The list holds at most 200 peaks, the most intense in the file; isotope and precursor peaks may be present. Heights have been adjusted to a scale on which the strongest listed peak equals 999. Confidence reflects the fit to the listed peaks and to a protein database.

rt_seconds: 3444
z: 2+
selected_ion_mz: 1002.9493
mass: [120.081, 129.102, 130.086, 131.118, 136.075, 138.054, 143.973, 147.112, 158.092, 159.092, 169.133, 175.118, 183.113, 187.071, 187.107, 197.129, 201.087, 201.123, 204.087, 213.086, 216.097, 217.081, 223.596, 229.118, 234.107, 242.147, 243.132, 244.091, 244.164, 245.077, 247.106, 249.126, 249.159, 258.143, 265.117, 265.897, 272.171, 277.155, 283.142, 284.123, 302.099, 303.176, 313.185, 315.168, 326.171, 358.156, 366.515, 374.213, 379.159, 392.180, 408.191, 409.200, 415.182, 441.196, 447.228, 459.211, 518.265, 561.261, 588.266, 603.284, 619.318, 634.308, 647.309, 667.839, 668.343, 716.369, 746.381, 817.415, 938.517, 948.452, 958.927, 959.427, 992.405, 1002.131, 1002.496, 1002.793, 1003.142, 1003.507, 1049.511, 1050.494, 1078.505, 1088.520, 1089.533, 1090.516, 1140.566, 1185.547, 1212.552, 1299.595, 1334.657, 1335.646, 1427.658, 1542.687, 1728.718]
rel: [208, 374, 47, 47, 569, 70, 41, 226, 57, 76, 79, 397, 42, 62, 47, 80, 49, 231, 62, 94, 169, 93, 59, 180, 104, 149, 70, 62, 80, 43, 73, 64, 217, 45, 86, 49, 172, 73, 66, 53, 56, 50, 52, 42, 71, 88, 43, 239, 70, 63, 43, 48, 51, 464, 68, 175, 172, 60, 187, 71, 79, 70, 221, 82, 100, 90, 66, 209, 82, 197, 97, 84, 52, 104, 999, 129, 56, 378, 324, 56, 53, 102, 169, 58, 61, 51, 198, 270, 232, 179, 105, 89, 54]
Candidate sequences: {"YLDADQSYTMAVEAGQSR": "98%"}
Modified residues: none
Calculated mass: 2003.8895 Da
From protein: Regulator of MON1-CCZ1 complex (Rmc1, Q8VC42)
Location: 423-440
Organism: Mus musculus
Measured neutral mass: 2003.884 Da
Residues whose order the peaks leave open: Y1-L2, G15-S17
Ions assigned: y1 +R (175.12), y4 +GQS (447.23), y5 +A (518.27), y6 +E (647.31), y7 +V (746.38), y8 +A (817.42), y9 +M (948.45), y10 +T (1049.51), y11 +Y (1212.55), y12 +S (1299.60), y13 +Q (1427.66), y14 +D (1542.69), y16 +DA (1728.72), b2 +YL (277.16), b3 +D (392.18), y1-NH3 (158.09), a2 (249.16), DAD internal (302.10), QSY internal (379.16), LDAD internal (415.18), Imm-Y (136.08)

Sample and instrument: Species of origin: Mus musculus. Conditions of this sample: material: male germ cells; fraction: fraction 1. Enzyme: trypsin. Which instrument and fragmentation? Q Exactive HF and HCD.